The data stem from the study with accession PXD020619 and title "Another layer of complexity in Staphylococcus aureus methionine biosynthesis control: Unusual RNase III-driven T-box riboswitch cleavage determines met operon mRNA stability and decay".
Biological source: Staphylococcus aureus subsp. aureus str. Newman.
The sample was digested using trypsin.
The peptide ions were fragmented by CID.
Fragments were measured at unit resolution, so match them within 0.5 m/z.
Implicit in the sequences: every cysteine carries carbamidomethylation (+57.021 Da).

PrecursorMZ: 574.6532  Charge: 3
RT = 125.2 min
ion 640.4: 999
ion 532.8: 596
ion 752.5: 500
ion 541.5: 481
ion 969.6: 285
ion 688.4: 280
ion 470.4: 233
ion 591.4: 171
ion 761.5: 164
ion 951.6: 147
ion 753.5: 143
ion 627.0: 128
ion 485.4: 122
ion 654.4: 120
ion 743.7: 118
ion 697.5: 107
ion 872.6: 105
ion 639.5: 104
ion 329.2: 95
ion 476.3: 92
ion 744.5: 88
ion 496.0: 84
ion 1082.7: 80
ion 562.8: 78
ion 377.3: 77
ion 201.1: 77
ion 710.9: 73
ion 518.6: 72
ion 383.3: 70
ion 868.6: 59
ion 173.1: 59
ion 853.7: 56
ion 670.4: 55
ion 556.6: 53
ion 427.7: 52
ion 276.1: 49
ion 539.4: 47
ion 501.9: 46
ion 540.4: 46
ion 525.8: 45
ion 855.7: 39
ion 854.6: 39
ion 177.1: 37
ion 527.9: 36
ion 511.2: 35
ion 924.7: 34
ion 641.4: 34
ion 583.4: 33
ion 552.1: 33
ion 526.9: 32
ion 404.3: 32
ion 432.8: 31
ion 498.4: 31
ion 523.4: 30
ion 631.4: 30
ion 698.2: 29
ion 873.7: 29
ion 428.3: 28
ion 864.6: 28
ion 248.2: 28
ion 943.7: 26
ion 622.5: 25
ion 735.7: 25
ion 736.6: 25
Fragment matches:
y3 +VEK[Label:13C(6)15N(2)]: 383.3
y4 +S: 470.4
y5 +A: 541.5
y6 +V: 640.4
y13²⁺: 697.5
y14²⁺ +Q: 761.5
b2 +TV: 201.1
b3 +Q: 329.2
b5 +PI: 539.4
b6 +D: 654.4
b8 +VD: 868.6
b10 +TI: 1082.7
b11²⁺ +V: 591.4
b12²⁺ +A: 627.0
b13²⁺ +S: 670.4
y5-H2O: 523.4
y13-H2O²⁺: 688.4
y14-H2O²⁺: 752.5
b10-H2O²⁺: 532.8
a2: 173.1
b9-H2O²⁺ or y9-H2O²⁺: 476.3
y9²⁺ or b9²⁺: 485.4
y7 or b7: 753.5
b9-H2O or y9-H2O: 951.6
y9 or b9: 969.6
y6 iso1: 641.4
Shortlist:
#1 TVQPIDVDTIVASVEK[Label:13C(6)15N(2)] - secure
Chemical formula: C69[13C]6H128N16[15N]2O27; Calculated monoisotopic mass: 1720.9338 Da; Share of listed intensity explained: 74%; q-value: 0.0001; Measured neutral mass: 1720.938 Da; Order not shown by the fragments: T1-V2, P4-I5, V7-D8, T9-I10, V14-K16